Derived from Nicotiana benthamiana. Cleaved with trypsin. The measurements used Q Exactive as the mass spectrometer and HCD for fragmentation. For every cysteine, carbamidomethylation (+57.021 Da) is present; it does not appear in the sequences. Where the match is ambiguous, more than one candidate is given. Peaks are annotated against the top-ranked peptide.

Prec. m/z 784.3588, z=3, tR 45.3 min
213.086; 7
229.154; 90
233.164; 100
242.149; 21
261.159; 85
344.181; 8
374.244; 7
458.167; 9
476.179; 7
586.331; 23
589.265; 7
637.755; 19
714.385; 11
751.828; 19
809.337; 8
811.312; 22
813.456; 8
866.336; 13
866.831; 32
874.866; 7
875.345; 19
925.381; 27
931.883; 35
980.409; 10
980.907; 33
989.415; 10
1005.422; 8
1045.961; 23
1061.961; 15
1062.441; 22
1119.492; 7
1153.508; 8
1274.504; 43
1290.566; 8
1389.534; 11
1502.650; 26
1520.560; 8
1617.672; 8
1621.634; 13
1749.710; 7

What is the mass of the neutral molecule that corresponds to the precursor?
A neutral mass of 2350.055 Da follows from (m/z − 1.00728) × 3.

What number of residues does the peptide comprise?
Number of residues: 19.

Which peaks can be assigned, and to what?
internal DP: 213.086
y_2: 229.154
a_2: 233.164
internal IQ: 242.149
b_2: 261.159
y_3: 344.181
b_3: 374.244
internal QTMD: 476.179
b_5-NH3: 586.331
y_12^2+: 751.828
y_13^2+: 809.337
y_14-NH3^2+: 866.336
y_14^2+: 874.866
y_15^2+: 925.381
y_16-H2O^2+: 980.409
y_16-NH3^2+: 980.907
y_16^2+: 989.415
y_17^2+: 1045.961
b_17^2+: 1061.961
y_18^2+: 1119.492
y_9: 1153.508
y_10: 1290.566
y_12: 1502.650
y_13: 1617.672

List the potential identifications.
LFIQTMDPDHEDRFDFDPL (firm)

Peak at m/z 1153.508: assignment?
m/z 1153.508 is labelled y_9, which refers to the last 9 residues (EDRFDFDPL), charge 1+.

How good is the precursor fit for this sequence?
The mass error is -1.3 ppm, as the calculated m/z is 784.3598.

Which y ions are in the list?
y2, y3, y9, y10, y12, y13, y14, y15, y16, y17 and y18.

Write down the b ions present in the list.
b2, b3 and b17.